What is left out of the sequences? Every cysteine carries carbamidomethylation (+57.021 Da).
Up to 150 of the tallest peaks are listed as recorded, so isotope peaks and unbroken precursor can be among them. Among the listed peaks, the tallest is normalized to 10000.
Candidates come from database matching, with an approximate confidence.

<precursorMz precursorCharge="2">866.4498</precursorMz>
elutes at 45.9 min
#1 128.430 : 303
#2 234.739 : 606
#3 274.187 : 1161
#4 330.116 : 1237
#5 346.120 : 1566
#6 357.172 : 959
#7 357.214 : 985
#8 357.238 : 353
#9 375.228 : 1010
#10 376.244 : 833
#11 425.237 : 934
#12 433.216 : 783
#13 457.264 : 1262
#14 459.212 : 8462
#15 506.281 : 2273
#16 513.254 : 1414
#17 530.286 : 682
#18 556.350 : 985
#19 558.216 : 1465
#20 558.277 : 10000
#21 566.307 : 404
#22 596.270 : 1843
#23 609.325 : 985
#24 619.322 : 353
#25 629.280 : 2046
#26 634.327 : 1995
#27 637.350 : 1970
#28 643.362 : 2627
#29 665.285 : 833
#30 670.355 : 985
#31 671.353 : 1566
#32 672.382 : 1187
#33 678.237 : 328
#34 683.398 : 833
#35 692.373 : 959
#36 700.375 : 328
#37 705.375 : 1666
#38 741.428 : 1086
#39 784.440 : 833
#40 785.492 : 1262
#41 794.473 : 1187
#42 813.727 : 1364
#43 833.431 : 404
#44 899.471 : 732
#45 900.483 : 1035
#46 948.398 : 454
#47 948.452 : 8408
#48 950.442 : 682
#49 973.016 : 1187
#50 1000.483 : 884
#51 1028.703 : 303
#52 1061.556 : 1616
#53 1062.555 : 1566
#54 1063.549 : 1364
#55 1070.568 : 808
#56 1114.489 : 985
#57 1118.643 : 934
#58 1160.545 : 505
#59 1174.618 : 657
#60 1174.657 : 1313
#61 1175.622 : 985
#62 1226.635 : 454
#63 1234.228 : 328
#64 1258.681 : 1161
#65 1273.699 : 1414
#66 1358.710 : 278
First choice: DTEIVLLDQAQMTVR
Probability correct: 99%
Explained intensity: 56% | Backbone bonds with an ion: 11 of 14 | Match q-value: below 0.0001 | Protein match: Aminopeptidase N (pepN, P37893) | Protein positions: 501-515 | Taxon: Caulobacter vibrioides | Precursor neutral mass: 1730.885 Da | Residues whose order the peaks leave open: D1-E3, V14-R15
Peak identities: y2 at 274.19; b3 at 346.12; y3 at 375.23; b4 at 459.21; y4 at 506.28; b5 at 558.28; y5 at 634.33; y11++ at 637.35; a6 at 643.36; b6 at 671.35; y6 at 705.38; b7 at 784.44; y7 at 833.43; b8 at 899.47; y8 at 948.45; y9 at 1061.56; y9 isotope at 1062.56; y9 2nd isotope at 1063.55; y10 at 1174.62; b11 at 1226.64; y11 at 1273.70

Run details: Species of origin: Caulobacter vibrioides NA1000. Experimental condition: strain: NA1000; medium: PYE. Proteins were cut into peptides with trypsin. The instrument was timsTOF Pro.